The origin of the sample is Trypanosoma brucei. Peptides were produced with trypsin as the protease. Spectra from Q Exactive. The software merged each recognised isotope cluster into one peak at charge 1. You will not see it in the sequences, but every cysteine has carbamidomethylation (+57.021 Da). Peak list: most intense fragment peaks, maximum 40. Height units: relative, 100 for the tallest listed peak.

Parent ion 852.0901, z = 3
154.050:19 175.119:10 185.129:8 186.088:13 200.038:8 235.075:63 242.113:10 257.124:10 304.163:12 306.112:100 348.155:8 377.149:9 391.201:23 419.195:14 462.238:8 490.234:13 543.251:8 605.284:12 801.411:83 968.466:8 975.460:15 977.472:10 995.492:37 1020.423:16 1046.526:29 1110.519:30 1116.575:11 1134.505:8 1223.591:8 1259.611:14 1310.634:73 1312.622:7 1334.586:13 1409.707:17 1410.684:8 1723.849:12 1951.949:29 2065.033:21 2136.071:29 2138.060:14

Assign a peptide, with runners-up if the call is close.
SM(ox)AIAINNSNLVSIDGHPVTAEER [0.99]

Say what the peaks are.
b3 at 306.11, y7 at 801.41, y12 at 1310.63, b2 at 235.08, y9 at 995.49, y10 at 1110.52, y18 at 1951.95, y20 at 2136.07, a4 at 391.20, y19 at 2065.03, y13 at 1409.71, b4 at 419.20, b5 at 490.23, y5 at 605.28, y16 at 1723.85, y2 at 304.16, y21-NH3^2+ at 1116.58, y9-H2O at 977.47, y1 at 175.12, b3-CH4SO at 242.11, AI internal at 185.13, a5 at 462.24

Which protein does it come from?
Uncharacterized protein (Tb11.01.8770, Q380Y7), residues 168 to 191.